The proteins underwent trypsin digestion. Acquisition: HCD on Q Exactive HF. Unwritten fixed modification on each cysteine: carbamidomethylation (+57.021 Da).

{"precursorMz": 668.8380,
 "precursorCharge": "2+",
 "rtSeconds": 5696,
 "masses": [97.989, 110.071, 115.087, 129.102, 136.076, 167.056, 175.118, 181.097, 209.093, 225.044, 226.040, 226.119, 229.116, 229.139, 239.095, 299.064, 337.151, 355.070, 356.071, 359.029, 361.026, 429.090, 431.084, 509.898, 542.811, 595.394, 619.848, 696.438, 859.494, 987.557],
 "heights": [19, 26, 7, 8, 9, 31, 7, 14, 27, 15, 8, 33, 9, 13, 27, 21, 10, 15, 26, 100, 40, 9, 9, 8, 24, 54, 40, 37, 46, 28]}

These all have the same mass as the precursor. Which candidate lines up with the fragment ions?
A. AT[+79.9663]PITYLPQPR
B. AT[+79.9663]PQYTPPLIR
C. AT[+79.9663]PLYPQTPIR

Answer: B (AT[+79.9663]PQYTPPLIR). Count of matched b and y ions: 3 for A, 6 for B and 3 for C.

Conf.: confident, 99%
Peaks accounted for:
mz,ion
136.076,Y immonium
175.118,y1
542.811,y9²⁺
595.394,y5
619.848,prec-H3PO4²⁺
696.438,y6
859.494,y7
987.557,y8